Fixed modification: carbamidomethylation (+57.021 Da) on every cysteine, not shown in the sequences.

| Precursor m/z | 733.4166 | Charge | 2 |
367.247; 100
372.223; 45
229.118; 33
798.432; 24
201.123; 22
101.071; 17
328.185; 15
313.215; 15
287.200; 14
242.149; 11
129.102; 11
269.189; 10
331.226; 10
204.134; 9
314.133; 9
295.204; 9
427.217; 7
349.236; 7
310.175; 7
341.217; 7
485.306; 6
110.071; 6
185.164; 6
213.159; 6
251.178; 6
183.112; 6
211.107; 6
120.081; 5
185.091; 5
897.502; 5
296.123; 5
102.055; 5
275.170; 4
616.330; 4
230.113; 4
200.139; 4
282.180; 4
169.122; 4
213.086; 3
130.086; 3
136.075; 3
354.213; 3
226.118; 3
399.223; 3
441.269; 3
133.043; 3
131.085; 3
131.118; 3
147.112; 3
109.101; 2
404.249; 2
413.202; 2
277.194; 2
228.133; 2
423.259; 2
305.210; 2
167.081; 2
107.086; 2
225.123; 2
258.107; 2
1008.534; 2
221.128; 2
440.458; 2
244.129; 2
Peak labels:
372.223: y4
229.118: b2
798.432: y8
201.123: a2
101.071: imm(Q)
328.185: b3
129.102: y1-H2O
204.134: y2
314.133: internal PSE
427.217: internal PSEL
310.175: b3-H2O
341.217: internal VLQ
485.306: y5
211.107: b2-H2O
897.502: y9
296.123: internal PSE-H2O
102.055: a1
275.170: y3
282.180: internal LPA
130.086: y1-NH3
354.213: y4-H2O
226.118: internal PAG
441.269: b4
147.112: y1
413.202: internal VPSE
423.259: b4-H2O
1008.534: y10-NH3
Possible peptides:
- EVVLQVPSELPAGK (prob. 0.99)
Mods: none
Monoisotopic mass: 1464.8188 Da
Mass error: -0.1 ppm
Share of listed intensity explained: 49%
Cleavages seen: 10 of 13
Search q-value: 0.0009
Taxon: Rattus norvegicus
Residues whose order the peaks leave open: E1-V2, P7-E9

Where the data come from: Sample source (organism): Rattus norvegicus. Experimental condition: method: nanoLC-MS/MS, data-dependent acquisition, label-free. Digestion was done with trypsin.